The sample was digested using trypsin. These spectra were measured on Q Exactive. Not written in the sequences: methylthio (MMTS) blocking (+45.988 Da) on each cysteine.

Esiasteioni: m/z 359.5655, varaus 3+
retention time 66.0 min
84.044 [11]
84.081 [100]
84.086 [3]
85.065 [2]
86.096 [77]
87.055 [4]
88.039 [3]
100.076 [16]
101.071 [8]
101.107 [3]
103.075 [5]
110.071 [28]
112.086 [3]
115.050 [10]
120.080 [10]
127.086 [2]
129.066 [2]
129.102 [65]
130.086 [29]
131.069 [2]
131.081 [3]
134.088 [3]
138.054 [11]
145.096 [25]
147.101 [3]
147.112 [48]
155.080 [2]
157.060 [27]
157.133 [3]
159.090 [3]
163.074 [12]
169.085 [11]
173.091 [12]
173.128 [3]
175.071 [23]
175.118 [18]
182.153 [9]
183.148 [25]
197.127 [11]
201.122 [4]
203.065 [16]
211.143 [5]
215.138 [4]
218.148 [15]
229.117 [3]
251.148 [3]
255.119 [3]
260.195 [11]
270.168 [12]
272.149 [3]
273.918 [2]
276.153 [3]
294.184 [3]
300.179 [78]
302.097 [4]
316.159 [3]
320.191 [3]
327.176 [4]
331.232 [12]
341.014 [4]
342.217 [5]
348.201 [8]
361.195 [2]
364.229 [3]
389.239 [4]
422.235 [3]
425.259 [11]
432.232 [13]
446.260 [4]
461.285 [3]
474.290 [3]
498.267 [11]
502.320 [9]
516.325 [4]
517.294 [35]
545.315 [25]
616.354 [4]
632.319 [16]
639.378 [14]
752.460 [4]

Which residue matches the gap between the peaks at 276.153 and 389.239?
The difference is 113.086, which corresponds to leucine or isoleucine (L/I), residue mass 113.084.

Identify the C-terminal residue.
K, that is, lysine.

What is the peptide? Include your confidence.
KVPLHLLEK
ID confidence: 0.99
Other candidates: none

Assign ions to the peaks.
immonium K-NH3: 84.081
immonium L/I: 86.096
y1-H2O: 129.102
y1: 147.112
y1-NH3: 130.086
immonium H: 110.071
y5: 639.378
y7++: 425.259
immonium E-H2O: 84.044
y4: 502.320
PLH internal: 348.201
b2-NH3: 211.143
y6: 752.460
y3: 389.239
a1: 101.107
LHL internal: 364.229
y2: 276.153
y5++: 320.191
PLHL internal: 461.285

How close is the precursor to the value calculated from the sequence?
The m/z calculates to 359.5657, so the error is -0.6 ppm.